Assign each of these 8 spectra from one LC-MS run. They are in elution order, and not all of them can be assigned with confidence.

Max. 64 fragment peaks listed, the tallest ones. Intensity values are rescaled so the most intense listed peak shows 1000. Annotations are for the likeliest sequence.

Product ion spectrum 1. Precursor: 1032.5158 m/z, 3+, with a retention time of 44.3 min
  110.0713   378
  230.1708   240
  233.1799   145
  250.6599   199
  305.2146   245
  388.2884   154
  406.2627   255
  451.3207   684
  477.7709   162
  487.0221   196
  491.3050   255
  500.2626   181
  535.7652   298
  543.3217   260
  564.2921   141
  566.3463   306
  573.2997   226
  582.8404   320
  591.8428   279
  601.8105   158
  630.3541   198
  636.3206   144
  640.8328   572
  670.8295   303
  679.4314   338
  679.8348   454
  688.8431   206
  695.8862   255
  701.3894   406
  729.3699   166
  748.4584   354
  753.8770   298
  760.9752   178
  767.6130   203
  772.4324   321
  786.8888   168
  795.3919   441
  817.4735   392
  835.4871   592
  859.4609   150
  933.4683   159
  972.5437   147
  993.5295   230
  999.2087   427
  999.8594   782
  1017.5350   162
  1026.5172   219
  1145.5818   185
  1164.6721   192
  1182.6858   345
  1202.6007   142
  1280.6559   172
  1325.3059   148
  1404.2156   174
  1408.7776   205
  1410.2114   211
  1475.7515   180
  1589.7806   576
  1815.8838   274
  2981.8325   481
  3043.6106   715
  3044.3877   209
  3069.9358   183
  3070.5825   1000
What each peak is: immonium H at 110.0713 | whole tag at 305.2146 | b1 at 406.2627 | y1 at 451.3207 | b8-H2O++ at 500.2626 | y6++ at 535.7652 | b2 at 543.3217 | b9-H2O++ at 564.2921 | y2 at 566.3463 | b9++ at 573.2997 | y8-H3PO4++ at 591.8428 | b10++ at 601.8105 | b3 at 630.3541 | b11-H2O++ at 636.3206 | y8++ at 640.8328 | y3 at 679.4314 | b12-H2O++ at 679.8348 | b12++ at 688.8431 | b4 at 701.3894 | b13-H2O++ at 729.3699 | y4-H3PO4 at 748.4584 | y10++ at 753.8770 | b5 at 772.4324 | b14-NH3++ at 786.8888 | b14++ at 795.3919 | y5-H3PO4 at 835.4871 | b6 at 859.4609 | y5 at 933.4683 | y6-H3PO4 at 972.5437 | precursor-H3PO4+++ at 999.8594 | b8 at 1017.5350 | precursor-H2O+++ at 1026.5172 | b9 at 1145.5818 | y8-H3PO4 at 1182.6858 | b10 at 1202.6007 | y8 at 1280.6559 | y10-H3PO4 at 1408.7776 | b13 at 1475.7515 | b14 at 1589.7806 | b16 at 1815.8838
Leading candidate: [TMTpro]-THSAASGTQGSSVNPEPLHSS[Phospho]LDK[TMTpro]
Confidence: 0.95
Alternative assignments: none close
Theoretical neutral mass: 3094.5218 Da
Backbone bonds with an ion: 18 of 23
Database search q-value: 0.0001
Protein: Hamartin (Tsc1, Q9EP53)
Position in protein: 516-539

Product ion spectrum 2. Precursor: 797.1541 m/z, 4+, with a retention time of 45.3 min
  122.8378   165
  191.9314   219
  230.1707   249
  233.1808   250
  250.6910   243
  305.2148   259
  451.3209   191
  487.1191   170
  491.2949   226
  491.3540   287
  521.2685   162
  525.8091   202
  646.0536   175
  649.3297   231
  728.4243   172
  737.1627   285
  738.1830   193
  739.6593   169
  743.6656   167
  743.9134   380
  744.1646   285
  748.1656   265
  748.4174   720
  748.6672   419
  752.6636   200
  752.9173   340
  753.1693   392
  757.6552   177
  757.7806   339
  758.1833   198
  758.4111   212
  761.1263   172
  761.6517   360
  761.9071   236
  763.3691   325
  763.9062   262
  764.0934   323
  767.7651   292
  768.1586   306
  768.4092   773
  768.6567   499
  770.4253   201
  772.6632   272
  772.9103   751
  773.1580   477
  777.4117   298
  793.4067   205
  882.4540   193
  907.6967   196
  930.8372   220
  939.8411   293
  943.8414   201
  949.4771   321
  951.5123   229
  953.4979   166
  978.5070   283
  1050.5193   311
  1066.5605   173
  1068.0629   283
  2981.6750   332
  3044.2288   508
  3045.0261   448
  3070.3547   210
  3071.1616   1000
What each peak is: whole tag at 305.2148 | b3++ at 491.2949 | y5 at 521.2685 | b4-H3PO4++ at 525.8091 | y6 at 649.3297 | y7 at 763.3691 | precursor-H3PO4++++ at 772.6632 | precursor-H3PO4++++ M+1 at 772.9103 | precursor-H3PO4++++ M+2 at 773.1580 | y9 at 949.4771 | y10 at 1050.5193
Leading candidate: [TMTpro]-K[TMTpro]EDS[Phospho]K[TMTpro]TS[Phospho]TSVTSVNQASTSR
Confidence: 0.30
Alternative assignments: [TMTpro]-K[TMTpro]EDS[Phospho]K[TMTpro]TSTS[Phospho]VTSVNQASTSR (confidence 0.25); [TMTpro]-K[TMTpro]EDS[Phospho]K[TMTpro]TST[Phospho]SVTSVNQASTSR (confidence 0.15); [TMTpro]-K[TMTpro]EDS[Phospho]K[TMTpro]T[Phospho]STSVTSVNQASTSR (confidence 0.10)
The peaks do not settle the modification site.

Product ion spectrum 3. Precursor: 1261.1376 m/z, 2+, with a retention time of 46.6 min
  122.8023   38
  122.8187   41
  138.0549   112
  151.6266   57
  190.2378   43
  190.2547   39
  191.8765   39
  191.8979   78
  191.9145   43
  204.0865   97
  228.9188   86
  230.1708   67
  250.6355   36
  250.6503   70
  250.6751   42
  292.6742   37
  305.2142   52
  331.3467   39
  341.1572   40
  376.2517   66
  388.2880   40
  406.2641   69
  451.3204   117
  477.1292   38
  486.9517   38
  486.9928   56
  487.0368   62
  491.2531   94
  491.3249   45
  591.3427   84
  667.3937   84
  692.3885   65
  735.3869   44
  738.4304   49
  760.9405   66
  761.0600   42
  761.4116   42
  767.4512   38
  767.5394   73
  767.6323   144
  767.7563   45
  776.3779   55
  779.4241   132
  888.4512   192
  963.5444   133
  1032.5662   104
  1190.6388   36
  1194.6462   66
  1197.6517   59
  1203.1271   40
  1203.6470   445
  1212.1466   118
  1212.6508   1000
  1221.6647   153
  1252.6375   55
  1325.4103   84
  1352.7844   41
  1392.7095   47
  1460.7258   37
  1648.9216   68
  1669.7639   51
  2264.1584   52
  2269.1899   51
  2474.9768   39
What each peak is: whole tag at 305.2142 | b1 at 406.2641 | y1 at 451.3204 | b3 at 591.3427 | y3 at 667.3937 | b4 at 692.3885 | y4 at 738.4304 | b5-H2O at 761.4116 | b5 at 779.4241 | y6 at 963.5444 | b8 at 1032.5662 | y9-H3PO4 at 1190.6388 | precursor-H3PO4++ at 1212.1466 | b13-H3PO4 at 1460.7258
Leading candidate: [TMTpro]-TNATSPGVNSSAS[Phospho]PQATDK[TMTpro]
Confidence: 0.70
Alternative assignments: [TMTpro]-TNATSPGVNSS[Phospho]ASPQATDK[TMTpro] (confidence 0.15); [TMTpro]-TNATSPGVNS[Phospho]SASPQATDK[TMTpro] (confidence 0.05)
The peaks do not settle the modification site.
Protein: SLIT-ROBO Rho GTPase-activating protein 2 (Srgap2, Q91Z67)
Position in protein: 1049-1067

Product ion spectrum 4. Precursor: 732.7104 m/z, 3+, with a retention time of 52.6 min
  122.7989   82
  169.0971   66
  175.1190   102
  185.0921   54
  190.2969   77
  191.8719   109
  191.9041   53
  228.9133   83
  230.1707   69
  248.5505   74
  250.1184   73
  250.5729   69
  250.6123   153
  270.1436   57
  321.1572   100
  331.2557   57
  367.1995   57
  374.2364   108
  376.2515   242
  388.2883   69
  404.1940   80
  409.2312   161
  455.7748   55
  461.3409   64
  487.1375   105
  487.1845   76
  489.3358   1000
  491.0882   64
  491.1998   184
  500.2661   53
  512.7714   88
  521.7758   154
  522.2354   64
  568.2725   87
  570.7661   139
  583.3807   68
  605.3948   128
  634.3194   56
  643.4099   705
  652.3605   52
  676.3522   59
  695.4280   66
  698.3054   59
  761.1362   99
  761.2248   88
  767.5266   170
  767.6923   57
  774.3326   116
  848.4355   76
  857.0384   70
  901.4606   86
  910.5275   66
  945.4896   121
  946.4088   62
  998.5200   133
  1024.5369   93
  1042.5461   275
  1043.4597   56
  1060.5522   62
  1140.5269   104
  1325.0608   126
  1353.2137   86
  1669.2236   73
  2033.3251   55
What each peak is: int. PA at 169.0971 | y1 at 175.1190 | int. PS at 185.0921 | int. PAT at 270.1436 | int. PPAT at 367.1995 | b1 at 376.2515 | y3 at 409.2312 | a2 at 461.3409 | b2 at 489.3358 | y10-H3PO4++ at 521.7758 | y9++ at 522.2354 | int. PGPSTQ at 568.2725 | y10++ at 570.7661 | b4 at 643.4099 | y6-H3PO4 at 676.3522 | y6 at 774.3326 | y8-H3PO4 at 848.4355 | b7-H2O at 910.5275 | y9-H3PO4 at 945.4896 | y8 at 946.4088 | y10-H3PO4 at 1042.5461 | y9 at 1043.4597 | y10 at 1140.5269
Leading candidate: [TMTpro]-ALPGPSTQPPATPTS[Phospho]PHR
Confidence: 0.95
Alternative assignments: none close
Theoretical neutral mass: 2195.1061 Da
Backbone bonds with an ion: 9 of 17
Protein: Striated muscle-specific serine/threonine-protein kinase (Speg, Q62407)
Position in protein: 323-340

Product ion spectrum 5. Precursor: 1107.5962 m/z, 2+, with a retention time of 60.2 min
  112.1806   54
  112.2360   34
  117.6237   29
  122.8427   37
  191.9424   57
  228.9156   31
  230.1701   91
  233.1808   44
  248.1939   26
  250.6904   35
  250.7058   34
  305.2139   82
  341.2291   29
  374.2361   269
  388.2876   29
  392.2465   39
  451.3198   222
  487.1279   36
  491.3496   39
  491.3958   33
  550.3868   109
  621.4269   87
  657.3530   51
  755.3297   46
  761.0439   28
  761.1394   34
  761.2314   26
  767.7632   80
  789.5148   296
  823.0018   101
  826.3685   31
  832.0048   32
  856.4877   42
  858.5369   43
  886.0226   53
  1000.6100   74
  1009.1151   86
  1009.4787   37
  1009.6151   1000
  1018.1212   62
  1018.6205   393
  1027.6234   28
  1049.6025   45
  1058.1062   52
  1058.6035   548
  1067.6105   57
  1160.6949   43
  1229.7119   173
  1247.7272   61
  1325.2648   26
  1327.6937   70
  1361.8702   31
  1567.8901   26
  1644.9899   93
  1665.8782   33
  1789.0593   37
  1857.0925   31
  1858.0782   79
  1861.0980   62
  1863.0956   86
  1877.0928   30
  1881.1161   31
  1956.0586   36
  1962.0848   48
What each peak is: whole tag at 305.2139 | y1 at 451.3198 | y2 at 550.3868 | y3 at 621.4269 | b4-H3PO4 at 657.3530 | b4 at 755.3297 | y5 at 789.5148 | y11-H3PO4++ at 823.0018 | b5 at 826.3685 | y6-H3PO4 at 858.5369 | precursor-H3PO4++ at 1058.6035 | b6-H3PO4 at 1160.6949 | b7-H3PO4 at 1327.6937 | y8-H3PO4 at 1361.8702 | y11-H3PO4 at 1644.9899 | b11-H3PO4 at 1665.8782
Leading candidate: [TMTpro]-S[Phospho]PGEAK[TMTpro]S[Phospho]PAAVK[TMTpro]
Confidence: 0.99
Alternative assignments: none close
Theoretical neutral mass: 2213.1680 Da
Backbone bonds with an ion: 6 of 11
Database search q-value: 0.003
Protein: Neurofilament heavy polypeptide (Nefh, P19246)
Position in protein: 715-726

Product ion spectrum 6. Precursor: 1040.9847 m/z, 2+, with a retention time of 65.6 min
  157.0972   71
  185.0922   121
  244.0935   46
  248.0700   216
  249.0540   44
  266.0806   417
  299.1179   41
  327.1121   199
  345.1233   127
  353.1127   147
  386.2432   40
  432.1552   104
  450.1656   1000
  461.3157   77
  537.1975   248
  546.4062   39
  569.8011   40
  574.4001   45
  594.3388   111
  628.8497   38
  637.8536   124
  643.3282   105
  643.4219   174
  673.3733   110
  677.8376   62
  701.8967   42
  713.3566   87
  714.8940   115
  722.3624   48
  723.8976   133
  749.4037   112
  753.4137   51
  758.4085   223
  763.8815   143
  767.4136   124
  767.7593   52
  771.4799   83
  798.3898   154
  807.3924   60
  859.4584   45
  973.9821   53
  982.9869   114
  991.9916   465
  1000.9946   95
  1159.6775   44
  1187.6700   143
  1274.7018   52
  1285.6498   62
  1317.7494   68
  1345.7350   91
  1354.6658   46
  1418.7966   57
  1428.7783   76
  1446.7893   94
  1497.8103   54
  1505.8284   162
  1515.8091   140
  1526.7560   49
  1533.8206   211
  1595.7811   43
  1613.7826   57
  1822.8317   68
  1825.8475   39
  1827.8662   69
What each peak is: int. SP-CO at 157.0972 | int. SP at 185.0922 | y2-H2O at 248.0700 | y2 at 266.0806 | int. PSC[Carbamidomethyl]-H2O at 327.1121 | int. PSC[Carbamidomethyl] at 345.1233 | y3 at 353.1127 | y4-H2O at 432.1552 | y4 at 450.1656 | b1 at 461.3157 | y5 at 537.1975 | a2 at 546.4062 | b2 at 574.4001 | b8-H3PO4++ at 594.3388 | b9-H3PO4++ at 637.8536 | b8++ at 643.3282 | b3-H3PO4 at 643.4219 | b10-H3PO4++ at 673.3733 | b9-H2O++ at 677.8376 | b10-H2O++ at 713.3566 | b10++ at 722.3624 | b11-H3PO4++ at 723.8976 | b11-H2O++ at 763.8815 | b12-H3PO4++ at 767.4136 | b4-H3PO4 at 771.4799 | b12-H2O++ at 807.3924 | b14-H3PO4++ at 859.4584 | precursor-H3PO4++ at 991.9916 | b8-H3PO4 at 1187.6700 | b9-H3PO4 at 1274.7018 | b8 at 1285.6498 | b10-H3PO4 at 1345.7350 | b9-H2O at 1354.6658 | b11-H3PO4 at 1446.7893 | b11-H2O at 1526.7560 | b12-H3PO4 at 1533.8206 | b12-H2O at 1613.7826
Leading candidate: [TMTpro]-RLS[Phospho]QSSLESATSPSC[Carbamidomethyl]S
Confidence: 0.95
Alternative assignments: none close
Theoretical neutral mass: 2079.9469 Da
Backbone bonds with an ion: 8 of 15
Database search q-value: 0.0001
Protein: Regulating synaptic membrane exocytosis protein 3 (Rims3, Q80U57)
Position in protein: 292-307

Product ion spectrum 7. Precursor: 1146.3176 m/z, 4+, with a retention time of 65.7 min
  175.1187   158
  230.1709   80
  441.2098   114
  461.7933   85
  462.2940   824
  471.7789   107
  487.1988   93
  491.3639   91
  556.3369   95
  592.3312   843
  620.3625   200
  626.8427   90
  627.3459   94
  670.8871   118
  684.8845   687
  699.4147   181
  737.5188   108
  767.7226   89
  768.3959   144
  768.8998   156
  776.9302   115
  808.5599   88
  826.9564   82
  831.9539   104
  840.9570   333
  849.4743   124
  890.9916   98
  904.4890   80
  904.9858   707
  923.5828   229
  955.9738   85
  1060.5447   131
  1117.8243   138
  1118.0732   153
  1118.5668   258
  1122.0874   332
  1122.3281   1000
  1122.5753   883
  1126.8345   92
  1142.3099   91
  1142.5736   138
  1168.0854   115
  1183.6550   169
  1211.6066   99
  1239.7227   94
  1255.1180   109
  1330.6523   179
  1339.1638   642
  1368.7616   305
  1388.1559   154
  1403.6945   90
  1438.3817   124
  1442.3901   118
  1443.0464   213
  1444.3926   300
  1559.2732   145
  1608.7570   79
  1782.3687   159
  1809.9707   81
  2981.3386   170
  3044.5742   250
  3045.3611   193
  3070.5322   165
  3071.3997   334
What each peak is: y1 at 175.1187 | int. PSQQ at 441.2098 | y9++ at 471.7789 | y12++ at 592.3312 | y13-H3PO4++ at 626.8427 | y13-H3PO4++ M+1 at 627.3459 | y7 at 699.4147 | b1 at 737.5188 | y16-H3PO4++ at 768.3959 | y16-H3PO4++ M+1 at 768.8998 | b2 at 808.5599 | b10-NH3++ at 831.9539 | b11++ at 904.4890 | y22-H3PO4++ at 1060.5447 | y25-H3PO4++ at 1168.0854 | y12 at 1183.6550 | y26-H3PO4++ at 1211.6066 | y27-H3PO4++ at 1255.1180 | y29-H3PO4++ at 1339.1638 | y29++ at 1388.1559 | y33-H3PO4++ at 1559.2732
Leading candidate: [TMTpro]-K[TMTpro]ANSTQEPSQQPASSGASPLSASEGPES[Phospho]PGSSRPSVAGLR
Confidence: 0.85
Alternative assignments: none close
Theoretical neutral mass: 4581.2594 Da
Backbone bonds with an ion: 7 of 39
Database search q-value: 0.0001
Protein: PDZ and LIM domain protein 5 (Pdlim5, Q8CI51)
Position in protein: 305-344

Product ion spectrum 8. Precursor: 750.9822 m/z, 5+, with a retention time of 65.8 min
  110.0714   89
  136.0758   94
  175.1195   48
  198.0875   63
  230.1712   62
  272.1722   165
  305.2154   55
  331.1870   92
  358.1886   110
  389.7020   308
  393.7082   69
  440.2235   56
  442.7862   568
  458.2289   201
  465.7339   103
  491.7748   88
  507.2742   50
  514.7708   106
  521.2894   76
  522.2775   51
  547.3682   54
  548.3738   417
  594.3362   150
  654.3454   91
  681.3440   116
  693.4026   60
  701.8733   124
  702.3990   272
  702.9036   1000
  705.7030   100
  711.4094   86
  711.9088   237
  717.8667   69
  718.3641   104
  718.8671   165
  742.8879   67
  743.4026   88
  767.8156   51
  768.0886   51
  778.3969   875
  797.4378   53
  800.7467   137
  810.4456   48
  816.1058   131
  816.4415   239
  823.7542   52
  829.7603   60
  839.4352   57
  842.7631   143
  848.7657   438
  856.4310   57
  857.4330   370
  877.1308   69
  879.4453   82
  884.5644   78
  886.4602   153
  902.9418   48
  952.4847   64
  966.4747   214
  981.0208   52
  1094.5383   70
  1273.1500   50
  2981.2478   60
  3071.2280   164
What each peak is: immonium H at 110.0714 | y1 at 175.1195 | y2 at 272.1722 | whole tag at 305.2154 | y8++ at 389.7020 | y9++ at 440.2235 | b5-H3PO4++ at 442.7862 | b5++ at 491.7748 | b14+++ at 654.3454 | y7 at 681.3440 | b16+++ at 705.7030 | b17+++ at 743.4026 | y8 at 778.3969 | b19+++ at 800.7467 | b20+++ at 829.7603 | b21+++ at 848.7657 | y9 at 879.4453 | b5-H3PO4 at 884.5644 | b22+++ at 886.4602 | y10 at 966.4747 | b14++ at 981.0208 | y11 at 1094.5383
Leading candidate: [TMTpro]-LLRQS[Phospho]PPLAGREEEPGLGDSGIQSTPGSGHAPR
Confidence: 0.90
Alternative assignments: none close
Theoretical neutral mass: 3749.8811 Da
Backbone bonds with an ion: 14 of 32
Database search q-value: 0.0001
Protein: Palmitoyltransferase ZDHHC5 (Zdhhc5, Q8VDZ4)
Position in protein: 550-582

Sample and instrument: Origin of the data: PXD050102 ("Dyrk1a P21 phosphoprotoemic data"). The sample under study is from Mus musculus. Enzyme used for proteolysis: trypsin. MS2 spectra: HCD, acquired on Orbitrap Fusion.